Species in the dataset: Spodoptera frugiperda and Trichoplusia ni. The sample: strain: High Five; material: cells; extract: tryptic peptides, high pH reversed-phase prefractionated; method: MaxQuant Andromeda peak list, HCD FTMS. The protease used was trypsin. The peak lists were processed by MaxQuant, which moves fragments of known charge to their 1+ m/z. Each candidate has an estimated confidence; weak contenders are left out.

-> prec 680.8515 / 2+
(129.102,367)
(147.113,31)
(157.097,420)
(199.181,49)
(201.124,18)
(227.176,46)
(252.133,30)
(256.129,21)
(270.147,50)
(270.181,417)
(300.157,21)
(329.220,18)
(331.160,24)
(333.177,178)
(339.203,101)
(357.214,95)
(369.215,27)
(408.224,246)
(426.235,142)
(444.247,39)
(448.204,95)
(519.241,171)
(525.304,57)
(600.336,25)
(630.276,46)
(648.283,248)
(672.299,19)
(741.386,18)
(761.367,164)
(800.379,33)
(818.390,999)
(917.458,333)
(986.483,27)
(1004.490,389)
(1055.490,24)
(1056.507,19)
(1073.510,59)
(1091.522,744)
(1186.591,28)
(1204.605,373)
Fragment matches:
147.113 y1+
333.177 y3+
448.204 y4+
519.241 y5+
648.283 y6+
761.367 y7+
818.390 y8+
917.458 y9+
1004.490 y10+
1091.522 y11+
1204.605 y12+
157.097 b1+
270.181 b2+
357.214 b3+
444.247 b4+
600.336 b6+
630.276 y6-H2O+
800.379 y8-H2O+
986.483 y10-H2O+
1073.510 y11-H2O+
1186.591 y12-H2O+
339.203 b3-H2O+
426.235 b4-H2O+
525.304 b5-H2O+
129.102 a1+
329.220 a3+
201.124 int(LS)
300.157 int(GIE)
331.160 int(SSVG)
Match: (carb)-ILSSVGIEADGEK
Confidence: high
Molecular formula: C57H97N15O23 | Theoretical neutral mass: 1359.6882 Da | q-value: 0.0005 | Residues the ladder does not order: G11-E12